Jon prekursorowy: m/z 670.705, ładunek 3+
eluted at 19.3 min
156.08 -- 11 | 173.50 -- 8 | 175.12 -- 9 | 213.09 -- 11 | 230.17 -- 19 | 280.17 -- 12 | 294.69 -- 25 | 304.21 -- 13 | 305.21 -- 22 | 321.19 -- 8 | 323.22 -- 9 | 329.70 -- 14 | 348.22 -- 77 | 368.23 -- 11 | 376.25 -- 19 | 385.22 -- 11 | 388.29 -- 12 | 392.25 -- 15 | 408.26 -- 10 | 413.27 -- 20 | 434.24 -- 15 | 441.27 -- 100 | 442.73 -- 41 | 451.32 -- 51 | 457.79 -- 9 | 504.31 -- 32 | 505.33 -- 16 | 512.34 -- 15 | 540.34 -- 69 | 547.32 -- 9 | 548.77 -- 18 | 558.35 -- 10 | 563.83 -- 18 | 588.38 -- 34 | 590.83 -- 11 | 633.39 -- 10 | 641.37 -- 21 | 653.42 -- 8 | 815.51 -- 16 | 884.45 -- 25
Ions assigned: y1+ at 451.32; y2+ at 588.38; y2++ at 294.69; y5+ at 815.51; y5++ at 408.26; y6++ at 457.79; y8++ at 563.83; b1+ at 376.25; b2+ at 504.31; b3+ at 641.37; b3++ at 321.19; b4++ at 385.22; b5+ at 884.45; b5++ at 442.73; b7++ at 548.77; whole tag at 305.21
Call: [TMTpro]-AQHQDPDVGGLHK[TMTpro] (confidence 99%)
Mods: a TMTpro tag on the N-terminus and a TMTpro tag on K13
Molecular formula: C75[13C]14H142N22[15N]4O26
Calculated mass: 2009.0940 Da
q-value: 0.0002

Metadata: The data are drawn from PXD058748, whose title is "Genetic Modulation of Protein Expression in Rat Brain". The sample was taken from Rattus norvegicus. Conditions of this sample: material: whole brain. Digested with trypsin. Peptides were fragmented with HCD and the spectra were recorded on Orbitrap Fusion.